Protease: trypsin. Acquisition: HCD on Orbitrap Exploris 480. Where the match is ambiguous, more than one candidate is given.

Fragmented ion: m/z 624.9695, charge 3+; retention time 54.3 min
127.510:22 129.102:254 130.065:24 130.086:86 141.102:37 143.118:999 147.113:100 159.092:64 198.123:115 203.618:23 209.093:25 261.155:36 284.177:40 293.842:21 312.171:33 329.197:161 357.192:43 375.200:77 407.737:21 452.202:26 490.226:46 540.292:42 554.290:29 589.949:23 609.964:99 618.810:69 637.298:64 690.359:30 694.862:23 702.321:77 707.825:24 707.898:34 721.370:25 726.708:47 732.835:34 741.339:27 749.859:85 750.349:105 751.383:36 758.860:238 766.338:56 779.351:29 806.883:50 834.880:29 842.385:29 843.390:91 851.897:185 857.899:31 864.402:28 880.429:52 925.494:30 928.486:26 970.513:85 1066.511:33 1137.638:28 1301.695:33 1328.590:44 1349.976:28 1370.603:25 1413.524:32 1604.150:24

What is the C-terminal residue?
Lysine (K)

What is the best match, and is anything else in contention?
#1 (+57.02)-LWLERNTHEFDNNK 85%

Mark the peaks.
129.10  y1-H2O
130.09  y1-NH3
143.12  a1
147.11  y1
159.09  imm W
261.16  y2
329.20  a2
357.19  b2
375.20  y3
452.20  y7²⁺
490.23  y4
554.29  b8²⁺
618.81  b9²⁺
637.30  y5
702.32  y11²⁺
741.34  b11-NH3²⁺
749.86  b11²⁺
750.35  y12-NH3²⁺
758.86  y12²⁺
766.34  y6
806.88  b12²⁺
843.39  y13-NH3²⁺
851.90  y13²⁺
970.51  b7

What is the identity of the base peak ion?
m/z 143.118 is assigned as a1, that is, the first residue (L), charge 1+, minus CO.

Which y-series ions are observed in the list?
y1, y2, y3, y4, y5, y6, y7, y11, y12 and y13.

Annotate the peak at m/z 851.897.
m/z 851.897 represents y13²⁺, namely the last 13 residues (WLERNTHEFDNNK), charge 2+.

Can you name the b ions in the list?
b2, b7, b8, b9, b11 and b12.